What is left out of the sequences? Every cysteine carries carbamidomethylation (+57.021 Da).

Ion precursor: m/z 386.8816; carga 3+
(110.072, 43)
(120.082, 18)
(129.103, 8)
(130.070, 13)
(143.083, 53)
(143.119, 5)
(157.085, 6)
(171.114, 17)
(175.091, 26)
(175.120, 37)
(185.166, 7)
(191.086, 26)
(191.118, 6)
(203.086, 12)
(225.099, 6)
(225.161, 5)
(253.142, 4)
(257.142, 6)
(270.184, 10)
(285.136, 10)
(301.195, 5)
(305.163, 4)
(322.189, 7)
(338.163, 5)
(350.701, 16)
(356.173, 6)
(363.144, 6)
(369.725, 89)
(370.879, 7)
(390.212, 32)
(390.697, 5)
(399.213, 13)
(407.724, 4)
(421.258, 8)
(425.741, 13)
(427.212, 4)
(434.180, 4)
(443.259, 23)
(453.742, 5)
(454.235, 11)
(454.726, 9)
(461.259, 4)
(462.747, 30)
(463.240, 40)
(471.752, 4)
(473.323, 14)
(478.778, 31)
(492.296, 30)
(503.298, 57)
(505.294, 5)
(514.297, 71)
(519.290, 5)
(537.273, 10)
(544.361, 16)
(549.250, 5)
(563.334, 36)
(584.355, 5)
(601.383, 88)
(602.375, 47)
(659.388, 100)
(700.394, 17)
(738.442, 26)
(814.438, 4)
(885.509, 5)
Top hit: MAAFHGAGLKR, 99%
Molecular formula: C51H83N17O12S
Calculated monoisotopic mass: 1157.6128 Da
Share of listed intensity explained: 49%
Protein: A disintegrin and metalloproteinase with thrombospondin motifs 4 (ADAMTS4, O75173)
Peak identities:
175.120 y1
473.323 y4
544.361 y5
601.383 y6
301.195 y6++
738.442 y7
369.725 y7++
885.509 y8
443.259 y8++
478.778 y9++
514.297 y10++
203.086 b2
584.355 y6-NH3
175.091 a2
143.083 int. AA
143.119 int. GL-CO
171.114 int. GL
257.142 int. FH-CO
285.136 int. FH
356.173 int. AFH
427.212 int. AAFH
110.072 immonium H
120.082 immonium F

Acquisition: Taxonomy: Homo sapiens. Digested with trypsin. The fragmentation method was HCD.